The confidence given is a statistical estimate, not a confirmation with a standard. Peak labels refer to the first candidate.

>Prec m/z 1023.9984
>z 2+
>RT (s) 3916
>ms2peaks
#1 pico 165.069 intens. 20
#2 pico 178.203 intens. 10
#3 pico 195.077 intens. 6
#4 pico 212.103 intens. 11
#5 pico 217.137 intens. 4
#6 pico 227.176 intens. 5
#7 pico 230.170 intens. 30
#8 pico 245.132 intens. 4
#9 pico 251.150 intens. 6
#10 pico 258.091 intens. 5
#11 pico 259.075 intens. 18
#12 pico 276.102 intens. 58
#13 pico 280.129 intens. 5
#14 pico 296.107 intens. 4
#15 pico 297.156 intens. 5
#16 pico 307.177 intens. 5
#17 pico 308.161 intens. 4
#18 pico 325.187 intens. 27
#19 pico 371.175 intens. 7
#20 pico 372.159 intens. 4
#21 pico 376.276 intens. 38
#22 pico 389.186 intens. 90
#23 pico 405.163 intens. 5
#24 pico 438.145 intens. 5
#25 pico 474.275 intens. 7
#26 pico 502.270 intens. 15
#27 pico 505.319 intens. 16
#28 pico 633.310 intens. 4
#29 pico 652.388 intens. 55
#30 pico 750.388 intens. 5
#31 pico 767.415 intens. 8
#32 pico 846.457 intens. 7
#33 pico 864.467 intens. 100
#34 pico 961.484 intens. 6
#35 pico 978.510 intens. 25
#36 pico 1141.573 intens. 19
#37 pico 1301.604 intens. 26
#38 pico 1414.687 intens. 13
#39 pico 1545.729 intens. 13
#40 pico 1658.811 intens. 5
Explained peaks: 376.276 y1, 505.319 y2, 652.388 y3, 767.415 y4, 864.467 y5, 978.510 y6, 1141.573 y7, 1301.604 y8, 1414.687 y9, 1545.729 y10, 1658.811 y11, 276.102 b2, 389.186 b3, 502.270 b4, 633.310 b5, 750.388 y4-NH3, 846.457 y5-H2O, 961.484 y6-NH3, 212.103 b2-CH4SO, 258.091 b2-H2O, 259.075 b2-NH3, 325.187 b3-CH4SO, 371.175 b3-H2O, 372.159 b3-NH3, 474.275 a4, 217.137 int IM-CO, 227.176 int LI, 245.132 int IM, 405.163 int MLC(+57.02), 438.145 int C(+57.02)YN, 230.170 whole tag
Best match: M(+15.99)QLIMLC(+57.02)YNPDFEK(+229.16), 0.99
Modified residues: oxidation on M1, carbamidomethylation on C7 and a TMT 6/10/11-plex tag on K14 | Chemical formula: C88[13C]4H144N19[15N]O26S3 | Backbone bonds with an ion: 12 of 13 | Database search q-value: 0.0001 | From protein: Glutathione S-transferase Mu 1 (Gstm1, P10649) | Precursor neutral mass: 2045.982 Da

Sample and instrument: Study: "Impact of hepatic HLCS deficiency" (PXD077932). Material from Mus musculus was analysed. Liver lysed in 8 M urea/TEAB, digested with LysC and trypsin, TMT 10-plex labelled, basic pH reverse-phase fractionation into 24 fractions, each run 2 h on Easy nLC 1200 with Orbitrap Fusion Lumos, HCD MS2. Experimental condition: run type: fraction series; material: liver; genotype: Hlcs floxed; time: 24 h fasted; tmt mix: eGFP-injected control and iCre-injected Hlcs liver knockout; fraction: 5. The digest was prepared with trypsin. Recorded with HCD fragmentation (instrument: Orbitrap Fusion Lumos).